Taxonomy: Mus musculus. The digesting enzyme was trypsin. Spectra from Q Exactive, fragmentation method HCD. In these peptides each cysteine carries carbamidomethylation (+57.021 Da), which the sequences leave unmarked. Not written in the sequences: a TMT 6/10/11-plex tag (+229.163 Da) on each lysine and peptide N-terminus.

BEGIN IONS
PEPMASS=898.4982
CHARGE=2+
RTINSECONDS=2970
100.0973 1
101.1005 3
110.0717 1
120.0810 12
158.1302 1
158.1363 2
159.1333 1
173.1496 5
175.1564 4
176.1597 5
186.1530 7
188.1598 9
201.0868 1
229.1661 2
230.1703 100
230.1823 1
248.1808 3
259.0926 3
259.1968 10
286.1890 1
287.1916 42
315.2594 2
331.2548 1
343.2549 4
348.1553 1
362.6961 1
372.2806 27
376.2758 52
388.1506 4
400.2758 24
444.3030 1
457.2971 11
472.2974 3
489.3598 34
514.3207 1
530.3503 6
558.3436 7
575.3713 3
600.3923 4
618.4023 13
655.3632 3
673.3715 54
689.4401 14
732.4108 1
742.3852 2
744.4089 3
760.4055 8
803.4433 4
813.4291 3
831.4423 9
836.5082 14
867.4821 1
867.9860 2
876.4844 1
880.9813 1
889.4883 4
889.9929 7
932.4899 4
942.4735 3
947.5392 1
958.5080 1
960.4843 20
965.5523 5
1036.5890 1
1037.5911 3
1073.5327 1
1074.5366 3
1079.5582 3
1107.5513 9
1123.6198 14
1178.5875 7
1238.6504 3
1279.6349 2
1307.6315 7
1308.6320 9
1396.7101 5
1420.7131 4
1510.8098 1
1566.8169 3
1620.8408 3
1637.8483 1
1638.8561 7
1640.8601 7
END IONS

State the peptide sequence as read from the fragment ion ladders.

The precursor m/z of 898.4982 at charge 2+ translates to a neutral mass of 1794.982 Da.

The y series goes from the C-terminus, and its starting value is water plus a proton (19.018):
y1 376.2758: +357.2580 = K(+229.16)
y2 489.3598: +113.0840 = L/I
y3 618.4023: +129.0425 = E
y4 689.4401: +71.0378 = A
y5 836.5082: +147.0681 = F
y6 965.5523: +129.0441 = E
y7 1036.5890: +71.0367 = A
y8 1123.6198: +87.0308 = S
y9 1238.6504: +115.0306 = D
y11 1396.7101: +158.0597 = a mass that would fit A + S, or G + T
MH+ - last y ion: 399.28 = a mass that would fit A + V, or G + L/I, after taking off the terminal +229.16

b series, N-terminal residue first, counted from a proton (1.007):
b1 287.1916: +286.1843 = G with the terminal +229.16
b2 400.2758: +113.0842 = L/I
b3 457.2971: +57.0213 = G
b4 558.3436: +101.0465 = T
b5 673.3715: +115.0279 = D
b6 760.4055: +87.0340 = S
b7 831.4423: +71.0368 = A
b8 960.4843: +129.0420 = E
b9 1107.5513: +147.0670 = F
b10 1178.5875: +71.0362 = A
b11 1307.6315: +129.0440 = E
b12 1420.7131: +113.0816 = L/I
How far from the last b ion to MH+ minus water? 357.27 = K(+229.16)

This spectrum was matched to GIGTDSAEFAELK, which has a computed mass of 1794.977 Da. Caveat: nothing in these steps tells L from I.

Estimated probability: 0.99
Assignments: 120.0810 is immonium F; 201.0868 is internal AE; 230.1703 is whole tag; 259.1968 is a(1); 287.1916 is b(1); 348.1553 is internal AEF; 372.2806 is a(2); 376.2758 is y(1); 400.2758 is b(2); 457.2971 is b(3); 489.3598 is y(2); 530.3503 is a(4); 558.3436 is b(4); 600.3923 is y(3)-18; 618.4023 is y(3); 655.3632 is b(5)-18; 673.3715 is b(5); 689.4401 is y(4); 732.4108 is a(6); 760.4055 is b(6); 803.4433 is a(7); 813.4291 is b(7)-18; 831.4423 is b(7); 836.5082 is y(5); 889.4883 is p-18^2+; 889.9929 is p-18^2+ 13C; 932.4899 is a(8); 942.4735 is b(8)-18; 947.5392 is y(6)-18; 960.4843 is b(8); 965.5523 is y(6); 1036.5890 is y(7); 1079.5582 is a(9); 1107.5513 is b(9); 1123.6198 is y(8); 1178.5875 is b(10); 1238.6504 is y(9); 1279.6349 is a(11); 1307.6315 is b(11); 1308.6320 is b(11) 13C; 1396.7101 is y(11); 1420.7131 is b(12)